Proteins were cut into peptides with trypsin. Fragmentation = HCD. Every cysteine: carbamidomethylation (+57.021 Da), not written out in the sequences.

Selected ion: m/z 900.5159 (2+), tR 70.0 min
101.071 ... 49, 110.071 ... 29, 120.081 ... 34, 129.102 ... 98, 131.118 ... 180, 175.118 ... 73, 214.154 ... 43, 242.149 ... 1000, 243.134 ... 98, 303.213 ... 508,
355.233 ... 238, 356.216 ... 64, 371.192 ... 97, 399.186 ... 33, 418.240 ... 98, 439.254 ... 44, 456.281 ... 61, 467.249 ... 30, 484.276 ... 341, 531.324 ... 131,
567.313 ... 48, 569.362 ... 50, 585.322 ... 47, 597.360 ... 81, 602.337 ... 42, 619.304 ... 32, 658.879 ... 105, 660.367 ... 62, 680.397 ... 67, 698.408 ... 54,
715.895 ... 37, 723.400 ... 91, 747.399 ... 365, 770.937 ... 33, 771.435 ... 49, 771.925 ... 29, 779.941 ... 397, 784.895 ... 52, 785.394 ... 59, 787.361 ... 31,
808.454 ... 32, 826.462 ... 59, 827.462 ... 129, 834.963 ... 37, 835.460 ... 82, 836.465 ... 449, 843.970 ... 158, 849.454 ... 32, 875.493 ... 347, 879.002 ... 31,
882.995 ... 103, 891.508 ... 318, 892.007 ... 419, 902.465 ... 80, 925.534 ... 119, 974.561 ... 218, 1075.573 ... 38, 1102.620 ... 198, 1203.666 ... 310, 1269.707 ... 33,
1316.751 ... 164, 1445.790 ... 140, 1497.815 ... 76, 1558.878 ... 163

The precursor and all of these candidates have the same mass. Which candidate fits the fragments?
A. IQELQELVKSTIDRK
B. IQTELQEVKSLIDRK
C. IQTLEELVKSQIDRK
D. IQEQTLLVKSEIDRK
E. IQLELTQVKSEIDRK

E

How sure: 0.99
Fragment ions: 101.071 -> Q immonium | 129.102 -> y1-H2O | 214.154 -> a2 | 242.149 -> b2 | 243.134 -> int(LE) | 303.213 -> y2 | 355.233 -> b3 | 356.216 -> int(LEL) | 371.192 -> int(QLE) | 418.240 -> y3 | 456.281 -> a4 | 467.249 -> b4-NH3 | 484.276 -> b4 | 531.324 -> y4 | 569.362 -> a5 | 597.360 -> b5 | 602.337 -> y10 2+ | 658.879 -> y11 2+ | 660.367 -> y5 | 680.397 -> b6-H2O | 698.408 -> b6 | 723.400 -> y12 2+ | 747.399 -> y6 | 770.937 -> y13-H2O 2+ | 771.435 -> y13-NH3 2+ | 779.941 -> y13 2+ | 808.454 -> b7-H2O | 826.462 -> b7 | 827.462 -> b14 2+ | 834.963 -> y14-H2O 2+ | 835.460 -> y14-NH3 2+ | 843.970 -> y14 2+ | 875.493 -> y7 | 891.508 -> precursor-H2O 2+ | 892.007 -> precursor-NH3 2+ | 925.534 -> b8 | 974.561 -> y8 | 1102.620 -> y9 | 1203.666 -> y10 | 1269.707 -> b11 | 1316.751 -> y11 | 1445.790 -> y12 | 1497.815 -> b13 | 1558.878 -> y13